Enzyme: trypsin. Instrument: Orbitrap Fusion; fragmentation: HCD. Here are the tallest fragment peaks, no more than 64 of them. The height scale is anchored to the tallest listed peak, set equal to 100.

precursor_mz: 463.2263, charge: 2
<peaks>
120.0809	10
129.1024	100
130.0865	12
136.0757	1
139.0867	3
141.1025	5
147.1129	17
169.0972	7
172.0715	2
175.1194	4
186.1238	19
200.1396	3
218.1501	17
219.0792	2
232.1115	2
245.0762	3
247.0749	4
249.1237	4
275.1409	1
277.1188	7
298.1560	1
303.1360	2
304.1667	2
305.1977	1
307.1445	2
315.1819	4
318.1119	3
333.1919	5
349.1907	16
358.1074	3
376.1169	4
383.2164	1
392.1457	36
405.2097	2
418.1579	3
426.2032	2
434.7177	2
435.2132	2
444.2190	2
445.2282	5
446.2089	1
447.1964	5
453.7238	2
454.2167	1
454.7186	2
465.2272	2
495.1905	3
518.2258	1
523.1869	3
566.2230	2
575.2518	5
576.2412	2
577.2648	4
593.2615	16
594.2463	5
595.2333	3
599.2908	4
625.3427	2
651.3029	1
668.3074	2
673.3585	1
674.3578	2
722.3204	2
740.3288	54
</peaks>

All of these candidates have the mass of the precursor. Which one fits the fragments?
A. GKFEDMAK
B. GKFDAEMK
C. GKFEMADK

The answer is A. Matched b and y ions by option: 9 for A, 6 for B and 6 for C.

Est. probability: 0.99
Ions assigned: imm F 120.0809; y1-H2O+ 129.1024; y1-NH3+ 130.0865; y1+ 147.1129; b2-NH3+ 169.0972; b2+ 186.1238; y2-H2O+ 200.1396; y2+ 218.1501; internal DM-CO 219.0792; internal ED 245.0762; internal DM 247.0749; internal FE-CO 249.1237; internal FE 277.1188; a3+ 305.1977; b3-H2O+ 315.1819; internal DMA 318.1119; b3+ 333.1919; y3+ 349.1907; internal EDM-H2O 358.1074; internal EDM 376.1169; internal FED 392.1457; y7-NH3++ 426.2032; y7++ 434.7177; y4-H2O+ 446.2089; precursor-H2O++ 454.2167; precursor-H2O++ isotope 454.7186; internal FEDM 523.1869; y5-H2O+ 575.2518; b5+ 577.2648; y5+ 593.2615; y6-H2O+ 722.3204; y6+ 740.3288